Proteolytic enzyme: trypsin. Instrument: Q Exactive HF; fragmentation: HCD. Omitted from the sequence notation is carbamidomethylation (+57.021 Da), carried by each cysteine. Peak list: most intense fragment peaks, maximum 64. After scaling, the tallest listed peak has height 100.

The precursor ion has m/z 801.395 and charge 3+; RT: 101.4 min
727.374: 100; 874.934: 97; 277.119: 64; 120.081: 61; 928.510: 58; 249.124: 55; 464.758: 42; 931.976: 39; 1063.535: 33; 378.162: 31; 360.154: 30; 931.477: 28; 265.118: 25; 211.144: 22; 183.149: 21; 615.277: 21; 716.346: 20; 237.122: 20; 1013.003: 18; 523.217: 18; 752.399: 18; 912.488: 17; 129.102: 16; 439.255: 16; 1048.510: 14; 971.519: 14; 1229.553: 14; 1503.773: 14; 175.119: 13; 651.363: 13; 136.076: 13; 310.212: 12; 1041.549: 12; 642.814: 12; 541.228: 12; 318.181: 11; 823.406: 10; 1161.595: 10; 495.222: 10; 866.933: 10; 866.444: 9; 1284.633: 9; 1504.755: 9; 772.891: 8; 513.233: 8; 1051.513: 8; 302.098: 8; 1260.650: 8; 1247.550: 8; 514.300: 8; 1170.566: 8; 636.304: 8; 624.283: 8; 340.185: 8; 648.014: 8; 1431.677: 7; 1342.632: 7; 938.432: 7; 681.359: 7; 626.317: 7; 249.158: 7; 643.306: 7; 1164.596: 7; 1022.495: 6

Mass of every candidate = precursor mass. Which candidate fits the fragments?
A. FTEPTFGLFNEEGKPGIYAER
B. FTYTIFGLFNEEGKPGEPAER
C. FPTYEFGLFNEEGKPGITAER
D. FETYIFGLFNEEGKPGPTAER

Answer: D

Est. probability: 99%
Fragment ions: imm(F) at 120.08, imm(Y) at 136.08, y(1)+ at 175.12, int. TY-CO at 237.12, a(2)+ at 249.12, int. TY at 265.12, b(2)+ at 277.12, int. IFG at 318.18, b(3)-H2O+ at 360.15, b(3)+ at 378.16, a(4)+ at 513.23, b(4)-H2O+ at 523.22, b(4)+ at 541.23, b(5)-H2O+ at 636.30, y(12)++ at 642.81, y(13)++ at 716.35, y(7)+ at 727.37, y(14)++ at 772.89, y(16)++ at 874.93, y(9)+ at 912.49, y(17)++ at 931.48, y(17)++ iso1 at 931.98, y(18)++ at 1013.00, y(19)++ at 1063.54, y(11)+ at 1170.57, y(12)+ at 1284.63, y(13)+ at 1431.68